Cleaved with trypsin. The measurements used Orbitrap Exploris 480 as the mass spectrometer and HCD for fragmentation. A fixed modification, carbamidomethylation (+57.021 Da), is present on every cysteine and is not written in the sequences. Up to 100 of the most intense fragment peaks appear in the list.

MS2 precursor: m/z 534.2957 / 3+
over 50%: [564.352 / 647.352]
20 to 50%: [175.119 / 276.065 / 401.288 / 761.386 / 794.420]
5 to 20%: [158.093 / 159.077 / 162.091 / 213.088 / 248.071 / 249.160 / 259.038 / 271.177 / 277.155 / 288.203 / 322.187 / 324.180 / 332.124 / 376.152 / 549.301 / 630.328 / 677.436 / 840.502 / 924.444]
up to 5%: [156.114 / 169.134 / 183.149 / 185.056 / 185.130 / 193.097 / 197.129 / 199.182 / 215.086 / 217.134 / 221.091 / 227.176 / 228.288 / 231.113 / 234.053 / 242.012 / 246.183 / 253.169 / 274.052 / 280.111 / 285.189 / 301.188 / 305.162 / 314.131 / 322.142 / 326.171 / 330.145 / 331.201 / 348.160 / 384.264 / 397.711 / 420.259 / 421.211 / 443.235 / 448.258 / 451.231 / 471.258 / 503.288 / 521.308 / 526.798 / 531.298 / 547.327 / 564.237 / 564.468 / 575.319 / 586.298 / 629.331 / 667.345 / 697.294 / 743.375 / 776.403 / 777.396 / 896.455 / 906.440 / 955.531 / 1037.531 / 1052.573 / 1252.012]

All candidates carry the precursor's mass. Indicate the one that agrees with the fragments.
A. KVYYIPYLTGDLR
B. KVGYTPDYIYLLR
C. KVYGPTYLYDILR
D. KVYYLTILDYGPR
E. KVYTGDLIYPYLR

Choose B, KVGYTPDYIYLLR. Matched b and y fragment ions: 2 for A, 15 for B, 5 for C, 1 for D and 5 for E.

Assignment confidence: 0.99
Annotated peaks:
- 158.093: y(1)-NH3
- 175.119: y(1)
- 193.097: int. GY-CO
- 199.182: int. LL-CO
- 213.088: int. PD
- 221.091: int. GY
- 227.176: int. LL
- 249.160: int. YI-CO
- 271.177: y(2)-NH3
- 277.155: int. YI
- 285.189: b(3)
- 288.203: y(2)
- 322.142: int. GYT
- 376.152: int. PDY
- 384.264: y(3)-NH3
- 401.288: y(3)
- 420.259: a(4)
- 421.211: int. VGYT
- 448.258: b(4)
- 521.308: a(5)
- 526.798: y(8)++
- 531.298: b(5)-H2O
- 547.327: y(4)-NH3
- 549.301: b(5)
- 564.352: y(4)
- 629.331: b(6)-NH3
- 677.436: y(5)
- 743.375: b(7)-H2O
- 761.386: b(7)
- 840.502: y(6)
- 896.455: a(8)
- 906.440: b(8)-H2O
- 924.444: b(8)
- 955.531: y(7)
- 1037.531: b(9)
- 1052.573: y(8)